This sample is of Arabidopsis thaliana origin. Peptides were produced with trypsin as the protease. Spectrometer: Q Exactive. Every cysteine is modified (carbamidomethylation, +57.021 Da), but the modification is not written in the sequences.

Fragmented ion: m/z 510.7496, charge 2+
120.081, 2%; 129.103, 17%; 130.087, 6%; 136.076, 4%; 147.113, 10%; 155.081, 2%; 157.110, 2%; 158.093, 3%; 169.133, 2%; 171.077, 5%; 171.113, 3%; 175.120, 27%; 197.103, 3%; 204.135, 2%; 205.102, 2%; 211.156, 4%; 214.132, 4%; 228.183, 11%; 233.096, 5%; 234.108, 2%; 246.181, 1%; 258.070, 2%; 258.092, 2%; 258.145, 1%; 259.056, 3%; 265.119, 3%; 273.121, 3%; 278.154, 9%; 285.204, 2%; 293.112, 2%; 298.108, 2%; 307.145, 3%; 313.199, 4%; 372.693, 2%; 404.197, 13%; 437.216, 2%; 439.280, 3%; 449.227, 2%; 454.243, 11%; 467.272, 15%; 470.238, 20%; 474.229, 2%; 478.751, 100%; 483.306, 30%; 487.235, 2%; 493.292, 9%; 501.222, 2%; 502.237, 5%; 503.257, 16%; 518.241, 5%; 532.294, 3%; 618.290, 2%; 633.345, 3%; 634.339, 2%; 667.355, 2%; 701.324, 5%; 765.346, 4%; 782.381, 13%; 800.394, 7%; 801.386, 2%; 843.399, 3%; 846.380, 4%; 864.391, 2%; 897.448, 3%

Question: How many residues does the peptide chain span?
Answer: It has 8 residues.

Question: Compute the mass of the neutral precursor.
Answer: M = (m/z − 1.00728) × 2 = 1019.485 Da.

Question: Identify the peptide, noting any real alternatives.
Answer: RVM(ox)DVNDR
How sure: 99%

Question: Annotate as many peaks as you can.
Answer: 157.110 = y1-18, 158.093 = y1-17, 175.120 = y1, 228.183 = a2, 273.121 = y2-17, 454.243 = b4-64, 478.751 = precursor-64^2+, 502.237 = precursor-17^2+, 503.257 = y4, 518.241 = b4, 618.290 = y5, 667.355 = b6-64, 701.324 = y6-64, 782.381 = b7-64, 800.394 = y7-64, 846.380 = b7, 864.391 = y7